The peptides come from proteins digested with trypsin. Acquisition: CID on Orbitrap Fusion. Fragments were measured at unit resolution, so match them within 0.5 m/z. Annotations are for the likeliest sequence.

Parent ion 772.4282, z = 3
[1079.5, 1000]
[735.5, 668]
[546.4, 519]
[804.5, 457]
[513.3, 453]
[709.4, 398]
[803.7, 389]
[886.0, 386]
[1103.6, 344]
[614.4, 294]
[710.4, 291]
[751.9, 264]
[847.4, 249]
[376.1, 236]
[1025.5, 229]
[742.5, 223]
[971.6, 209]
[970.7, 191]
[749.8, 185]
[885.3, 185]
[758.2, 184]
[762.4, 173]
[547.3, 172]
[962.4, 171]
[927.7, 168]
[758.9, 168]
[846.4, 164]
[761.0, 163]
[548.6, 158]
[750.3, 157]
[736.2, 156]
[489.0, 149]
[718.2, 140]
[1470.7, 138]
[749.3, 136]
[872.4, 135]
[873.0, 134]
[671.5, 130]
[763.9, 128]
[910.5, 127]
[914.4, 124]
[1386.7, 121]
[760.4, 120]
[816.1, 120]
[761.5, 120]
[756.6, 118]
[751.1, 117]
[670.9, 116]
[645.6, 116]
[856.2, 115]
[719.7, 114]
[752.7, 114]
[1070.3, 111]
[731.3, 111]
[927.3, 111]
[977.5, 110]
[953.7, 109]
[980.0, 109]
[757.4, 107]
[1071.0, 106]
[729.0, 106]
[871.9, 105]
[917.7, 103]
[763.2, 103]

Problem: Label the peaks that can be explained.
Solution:
376.1 y1 +K[+229.1629]
546.4 y3 +GI
709.4 y4 +Y
846.4 y5 +H
760.4 y11++
872.4 y13++ +PQ
910.5 b6
1025.5 b7 +D
513.3 b7++
614.4 b9++ +AM
670.9 b10++ +L
735.5 b11++ +E
803.7 b12++ +H
885.3 b13++ +Y
914.4 b14++ +G
970.7 b15++ +I
547.3 y3 13C

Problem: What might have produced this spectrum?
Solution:
- [+229.1629]-GREPQLDAMLEHYGIK[+229.1629] - very strong

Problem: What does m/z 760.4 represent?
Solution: mz=760.4; ion=y11++; description=the last 11 residues (LDAMLEHYGIK), charge 2+